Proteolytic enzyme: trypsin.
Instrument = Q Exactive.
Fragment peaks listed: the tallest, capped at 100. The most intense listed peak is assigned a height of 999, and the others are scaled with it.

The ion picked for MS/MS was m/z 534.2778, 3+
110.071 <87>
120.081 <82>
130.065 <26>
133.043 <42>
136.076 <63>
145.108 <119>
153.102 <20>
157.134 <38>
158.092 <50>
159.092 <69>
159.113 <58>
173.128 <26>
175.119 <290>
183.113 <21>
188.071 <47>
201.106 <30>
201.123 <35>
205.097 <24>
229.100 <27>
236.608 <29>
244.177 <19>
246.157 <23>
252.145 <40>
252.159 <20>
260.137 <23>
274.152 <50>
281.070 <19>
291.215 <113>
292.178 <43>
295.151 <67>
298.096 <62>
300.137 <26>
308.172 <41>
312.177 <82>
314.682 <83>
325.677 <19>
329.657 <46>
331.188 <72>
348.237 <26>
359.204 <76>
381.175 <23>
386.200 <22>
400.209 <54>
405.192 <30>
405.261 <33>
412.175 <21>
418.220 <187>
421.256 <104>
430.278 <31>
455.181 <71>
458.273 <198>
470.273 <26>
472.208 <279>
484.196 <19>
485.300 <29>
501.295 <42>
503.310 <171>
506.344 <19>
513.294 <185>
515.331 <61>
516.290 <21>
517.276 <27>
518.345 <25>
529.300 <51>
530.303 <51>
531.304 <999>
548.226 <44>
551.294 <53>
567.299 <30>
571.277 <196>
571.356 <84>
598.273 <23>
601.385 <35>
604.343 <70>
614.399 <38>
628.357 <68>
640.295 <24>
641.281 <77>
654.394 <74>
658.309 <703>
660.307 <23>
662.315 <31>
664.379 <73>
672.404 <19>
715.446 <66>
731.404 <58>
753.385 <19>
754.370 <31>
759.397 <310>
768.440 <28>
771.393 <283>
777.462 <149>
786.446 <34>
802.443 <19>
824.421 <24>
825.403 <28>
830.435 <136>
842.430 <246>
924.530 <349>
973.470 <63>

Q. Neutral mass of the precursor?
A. The value is 1599.812 Da, the product of (m/z − 1.00728) and 3.

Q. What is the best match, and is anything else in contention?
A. [iTRAQ4plex]-WSLPMALSVC[Carbamidomethyl]HR
Probability: 0.99

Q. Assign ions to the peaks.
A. 110.07 immonium H, 133.04 immonium C(cam), 145.11 tag ion, 158.09 y1-NH3, 159.09 immonium W, 173.13 SL-CO internal, 175.12 y1, 183.11 SL-H2O internal, 201.11 PM-CO internal, 201.12 SL internal, 229.10 PM internal, 236.61 y3++, 295.15 y2-NH3, 298.10 C[Carbamidomethyl]H internal, 300.14 PMA internal, 312.18 y2, 329.66 y5++, 331.19 b1, 386.20 y6++, 400.21 b2-H2O, 418.22 b2, 455.18 y3-NH3, 472.21 y3, 484.20 SVC[Carbamidomethyl]H internal, 503.31 a3, 513.29 b3-H2O, 531.30 b3, 571.28 y4, 628.36 b4, 640.30 y5-H2O, 641.28 y5-NH3, 658.31 y5, 731.40 a5, 753.39 y6-H2O, 754.37 y6-NH3, 759.40 b5, 771.39 y6, 802.44 a6, 824.42 y7-H2O, 825.40 y7-NH3, 830.44 b6, 842.43 y7, 973.47 y8